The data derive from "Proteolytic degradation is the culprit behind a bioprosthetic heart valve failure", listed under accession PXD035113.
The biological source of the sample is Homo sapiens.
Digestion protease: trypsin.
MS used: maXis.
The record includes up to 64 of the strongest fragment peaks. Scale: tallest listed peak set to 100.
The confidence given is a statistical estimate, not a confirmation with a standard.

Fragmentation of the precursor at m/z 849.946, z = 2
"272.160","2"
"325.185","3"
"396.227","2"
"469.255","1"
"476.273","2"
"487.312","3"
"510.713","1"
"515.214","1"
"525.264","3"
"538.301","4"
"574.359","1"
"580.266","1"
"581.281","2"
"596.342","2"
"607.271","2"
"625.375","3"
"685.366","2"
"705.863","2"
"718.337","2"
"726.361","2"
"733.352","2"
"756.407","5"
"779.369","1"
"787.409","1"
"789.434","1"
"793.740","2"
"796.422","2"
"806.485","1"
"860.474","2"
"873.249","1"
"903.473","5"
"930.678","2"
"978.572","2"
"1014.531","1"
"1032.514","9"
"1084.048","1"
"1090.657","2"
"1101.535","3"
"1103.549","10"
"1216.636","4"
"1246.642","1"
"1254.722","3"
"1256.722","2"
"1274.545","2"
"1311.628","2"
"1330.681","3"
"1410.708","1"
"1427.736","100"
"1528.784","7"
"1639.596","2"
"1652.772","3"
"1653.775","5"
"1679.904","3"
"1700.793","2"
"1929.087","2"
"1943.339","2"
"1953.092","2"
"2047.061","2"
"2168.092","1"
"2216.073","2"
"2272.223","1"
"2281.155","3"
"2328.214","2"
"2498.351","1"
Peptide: (cam)-ITPNLAEFAFSLYR
Confidence in the match: good, 90%
Mods: carbamidomethylation on the N-terminus; Chemical formula: C80H119N19O22; Calculated monoisotopic mass: 1697.8777 Da; Residues the ladder does not order: S11-R14
Identified fragments: {"b_2": 272.16, "internal PNL": 325.19, "internal PNLA": 396.23, "internal PNLAE": 525.26, "y_4": 538.30, "b_5": 596.34, "y_5": 685.37, "y_12-17^2": 705.86, "y_6": 756.41, "b_7": 796.42, "y_7": 903.47, "b_9": 1014.53, "y_8": 1032.51, "y_9": 1103.55, "y_10": 1216.64, "y_11": 1330.68, "y_12-17": 1410.71, "y_12": 1427.74, "y_13": 1528.78}